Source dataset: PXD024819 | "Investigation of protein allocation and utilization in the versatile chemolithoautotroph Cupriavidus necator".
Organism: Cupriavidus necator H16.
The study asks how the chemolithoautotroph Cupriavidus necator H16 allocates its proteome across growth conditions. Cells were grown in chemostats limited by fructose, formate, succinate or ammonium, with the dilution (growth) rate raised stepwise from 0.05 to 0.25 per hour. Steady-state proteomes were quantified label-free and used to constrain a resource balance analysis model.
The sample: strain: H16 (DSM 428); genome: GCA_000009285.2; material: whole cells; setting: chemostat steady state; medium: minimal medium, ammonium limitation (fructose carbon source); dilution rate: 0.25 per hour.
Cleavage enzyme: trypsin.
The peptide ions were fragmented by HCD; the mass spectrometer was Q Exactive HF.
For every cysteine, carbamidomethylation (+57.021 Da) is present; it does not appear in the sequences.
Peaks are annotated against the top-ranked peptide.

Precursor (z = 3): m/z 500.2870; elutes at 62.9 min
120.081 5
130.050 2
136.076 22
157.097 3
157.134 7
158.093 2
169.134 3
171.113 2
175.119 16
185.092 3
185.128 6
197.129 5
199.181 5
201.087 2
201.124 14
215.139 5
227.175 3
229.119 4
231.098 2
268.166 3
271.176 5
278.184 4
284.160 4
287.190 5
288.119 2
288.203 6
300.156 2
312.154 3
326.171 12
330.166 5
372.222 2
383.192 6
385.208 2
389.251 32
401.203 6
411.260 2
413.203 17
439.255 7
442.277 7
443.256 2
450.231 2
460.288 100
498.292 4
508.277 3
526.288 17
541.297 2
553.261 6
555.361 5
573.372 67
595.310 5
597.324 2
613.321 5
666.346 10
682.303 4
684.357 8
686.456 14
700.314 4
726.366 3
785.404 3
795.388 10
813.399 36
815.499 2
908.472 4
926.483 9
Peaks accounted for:
m/z 175.119: y1 +R
m/z 288.203: y2 +L
m/z 389.251: y3 +T
m/z 460.288: y4 +A
m/z 573.372: y5 +L
m/z 287.190: y5(2+)
m/z 686.456: y6 +I
m/z 815.499: y7 +E
m/z 185.092: b2 +SP
m/z 284.160: b3 +V
m/z 413.203: b4 +E
m/z 526.288: b5 +I
m/z 613.321: b6 +S
m/z 684.357: b7 +A
m/z 813.399: b8 +E
m/z 926.483: b9 +I
m/z 158.093: y1-NH3
m/z 271.176: y2-NH3
m/z 372.222: y3-NH3
m/z 442.277: y4-H2O
m/z 555.361: y5-H2O
m/z 278.184: y5-H2O(2+)
m/z 508.277: b5-H2O
m/z 595.310: b6-H2O
m/z 666.346: b7-H2O
m/z 795.388: b8-H2O
m/z 908.472: b9-H2O
m/z 157.097: a2
m/z 385.208: a4
m/z 498.292: a5
m/z 785.404: a8
m/z 157.134: internal LA-CO
m/z 169.134: internal PV-CO
m/z 185.128: internal LA
m/z 197.129: internal PV
m/z 199.181: internal IL-CO
m/z 201.087: internal AE
m/z 201.124: internal IS
m/z 215.139: internal TL
m/z 227.175: internal IL
m/z 229.119: internal VE
m/z 288.119: internal SAE
m/z 312.154: internal EIS-H2O
m/z 326.171: internal PVE
m/z 330.166: internal EIS
m/z 401.203: internal EISA
m/z 439.255: internal PVEI
m/z 597.324: internal PVEISA
Plausible peptides:
#1 SPVEISAEILATLR | 99%
Formula: C66H115N17O22; Matched intensity: 88%; Cleavages seen: 12 of 13; From protein: Chaperone protein HscA homolog (hscA, Q0KCG7); Location: 124-137; Precursor neutral mass: 1497.839 Da; Order not shown by the fragments: S1-P2